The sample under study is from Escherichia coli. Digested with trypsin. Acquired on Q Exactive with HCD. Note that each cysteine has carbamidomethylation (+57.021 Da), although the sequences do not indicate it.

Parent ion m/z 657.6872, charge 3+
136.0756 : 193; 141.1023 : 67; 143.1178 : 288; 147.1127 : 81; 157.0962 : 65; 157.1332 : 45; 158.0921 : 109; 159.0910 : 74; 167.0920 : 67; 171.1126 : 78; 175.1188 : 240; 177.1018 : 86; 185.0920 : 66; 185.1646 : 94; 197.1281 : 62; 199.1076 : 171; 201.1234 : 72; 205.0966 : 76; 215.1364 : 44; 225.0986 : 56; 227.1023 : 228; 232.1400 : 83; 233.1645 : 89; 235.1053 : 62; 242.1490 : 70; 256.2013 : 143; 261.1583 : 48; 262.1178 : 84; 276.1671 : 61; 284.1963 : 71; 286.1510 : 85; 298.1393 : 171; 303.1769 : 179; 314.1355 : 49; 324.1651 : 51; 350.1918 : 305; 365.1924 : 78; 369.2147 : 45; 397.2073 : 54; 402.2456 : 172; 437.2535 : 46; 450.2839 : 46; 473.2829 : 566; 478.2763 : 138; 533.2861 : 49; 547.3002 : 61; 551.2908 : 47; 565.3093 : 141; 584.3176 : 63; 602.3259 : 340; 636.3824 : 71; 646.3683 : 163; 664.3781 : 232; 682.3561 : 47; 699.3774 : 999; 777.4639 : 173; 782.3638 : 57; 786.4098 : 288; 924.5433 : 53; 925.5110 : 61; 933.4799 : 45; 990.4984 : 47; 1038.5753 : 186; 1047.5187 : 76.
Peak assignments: 175.1188: y1 +R, 232.1400: y2 +G, 303.1769: y3 +A, 402.2456: y4 +V, 473.2829: y5 +A, 602.3259: y6 +E, 699.3774: y7 +P, 350.1918: y7^2, 786.4098: y8 +S, 933.4799: y9 +F, 990.4984: y10 +G, 1047.5187: y11 +G, 171.1126: b2 +IG, 242.1490: b3 +A, 478.2763: b5 +VH, 565.3093: b6 +S, 664.3781: b7 +V, 777.4639: b8 +I, 1038.5753: b11 +FGG, 158.0921: y1-NH3, 286.1510: y3-NH3, 584.3176: y6-H2O, 682.3561: y7-NH3, 547.3002: b6-H2O, 646.3683: b7-H2O, 143.1178: a2, 450.2839: a5, 636.3824: a7, 157.0962: int(SP-CO), 177.1018: int(FG-CO), 185.0920: int(SP), 199.1076: int(PE-CO), 205.0966: int(FG), 225.0986: int(HS), 227.1023: int(PE), 233.1645: int(IF-CO), 235.1053: int(FS), 261.1583: int(IF), 262.1178: int(FGG), 298.1393: int(PEA), 314.1355: int(SPE), 324.1651: int(VHS), 365.1924: int(GAVH), 397.2073: int(PEAV), 437.2535: int(HSVI)
Best hit: IGAVHSVIFGGFSPEAVAGR
Confidence in the match: 0.99
PTMs: none | Molecular formula: C90H139N25O25 | Matched intensity: 83% | Bonds covered: 17 of 19 | Source protein: Acetyl-coenzyme A synthetase (acs, Q8X5T5) | Residues: 155-174 | Species: Escherichia coli | Order not shown by the fragments: I1-G2, V4-H5